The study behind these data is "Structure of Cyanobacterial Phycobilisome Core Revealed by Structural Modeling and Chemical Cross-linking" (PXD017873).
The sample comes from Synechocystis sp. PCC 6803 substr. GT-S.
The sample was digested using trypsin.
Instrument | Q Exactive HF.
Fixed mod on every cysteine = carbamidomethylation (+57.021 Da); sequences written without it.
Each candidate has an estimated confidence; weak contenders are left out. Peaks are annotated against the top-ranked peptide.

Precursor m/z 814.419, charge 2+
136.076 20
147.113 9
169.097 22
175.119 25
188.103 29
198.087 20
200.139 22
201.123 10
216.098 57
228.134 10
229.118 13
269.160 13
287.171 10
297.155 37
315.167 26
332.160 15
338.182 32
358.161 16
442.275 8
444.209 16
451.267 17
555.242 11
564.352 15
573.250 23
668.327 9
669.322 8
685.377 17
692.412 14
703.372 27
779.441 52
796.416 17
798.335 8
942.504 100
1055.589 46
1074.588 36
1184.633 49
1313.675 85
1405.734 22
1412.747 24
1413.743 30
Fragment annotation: 136.076 (immonium Y), 175.119 (y1), 188.103 (a2), 198.087 (b2-H2O), 201.123 (TV internal), 216.098 (b2), 229.118 (VE internal), 287.171 (a3), 297.155 (b3-H2O), 315.167 (b3), 338.182 (y2), 358.161 (VEE internal), 444.209 (b4), 451.267 (y3), 555.242 (b5-H2O), 564.352 (y4), 573.250 (b5), 668.327 (b6-H2O), 692.412 (y5), 779.441 (y6), 942.504 (y7), 1055.589 (y8), 1184.633 (y9), 1313.675 (y10), 1412.747 (y11), 1413.743 (y11 M+1)
Top candidate: NTVEEIYSQLIYR
Reliability: almost certain
Other possibilities: -
Theoretical neutral mass: 1626.8253 Da; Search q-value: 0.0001; From protein: Argininosuccinate synthase (argG, P77973); Organism: Synechocystis sp.; Observed mass: 1626.823 Da; Residues the ladder does not order: N1-T2